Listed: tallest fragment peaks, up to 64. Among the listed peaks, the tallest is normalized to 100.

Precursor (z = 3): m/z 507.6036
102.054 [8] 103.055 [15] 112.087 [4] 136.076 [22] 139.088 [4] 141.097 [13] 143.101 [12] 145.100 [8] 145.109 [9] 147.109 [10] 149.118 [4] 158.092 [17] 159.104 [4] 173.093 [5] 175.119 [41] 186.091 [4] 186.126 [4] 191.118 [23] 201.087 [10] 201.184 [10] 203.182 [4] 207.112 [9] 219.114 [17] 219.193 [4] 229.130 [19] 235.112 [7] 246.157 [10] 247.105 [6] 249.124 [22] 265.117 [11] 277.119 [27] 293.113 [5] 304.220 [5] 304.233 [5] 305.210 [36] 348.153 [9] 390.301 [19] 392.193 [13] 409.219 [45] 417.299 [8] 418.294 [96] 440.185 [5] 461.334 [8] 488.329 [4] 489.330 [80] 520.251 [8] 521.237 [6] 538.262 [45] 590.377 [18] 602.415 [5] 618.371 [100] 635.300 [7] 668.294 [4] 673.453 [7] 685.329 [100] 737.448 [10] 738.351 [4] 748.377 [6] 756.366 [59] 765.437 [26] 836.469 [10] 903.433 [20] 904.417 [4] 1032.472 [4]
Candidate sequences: {"[iTRAQ8plex]-IAEFAFEYAR": 0.99}
Elemental formula: C65[13C]7H105N16[15N]O19
Precursor mass error: -5.8 ppm
Explained intensity: 84%
Bond coverage: 9 of 9
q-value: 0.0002
Protein's organism: Mus musculus
Observed mass: 1519.789 Da
Peak identities:
  102.054 immonium E
  112.087 immonium R-NH3
  136.076 immonium Y
  158.092 y1-NH3
  173.093 int. AE-CO
  175.119 y1
  191.118 int. FA-CO
  201.087 int. AE
  219.114 int. FA
  229.130 y2-NH3
  246.157 y2
  249.124 int. EF-CO
  265.117 int. EY-CO
  277.119 int. EF
  293.113 int. EY
  305.210 whole tag
  348.153 int. AEF
  390.301 a1
  392.193 y3-NH3
  409.219 y3
  418.294 b1
  461.334 a2
  489.330 b2
  520.251 y4-H2O
  521.237 y4-NH3
  538.262 y4
  590.377 a3
  618.371 b3
  668.294 y5-NH3
  685.329 y5
  737.448 a4
  738.351 y6-H2O
  756.366 y6
  765.437 b4
  836.469 b5
  903.433 y7
  1032.472 y8

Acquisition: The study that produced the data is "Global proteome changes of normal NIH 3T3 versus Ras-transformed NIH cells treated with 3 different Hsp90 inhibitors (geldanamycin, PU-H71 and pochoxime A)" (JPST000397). The sample was sourced from Mus musculus. Peptides were produced with trypsin as the protease. The instrument used was TripleTOF 5600.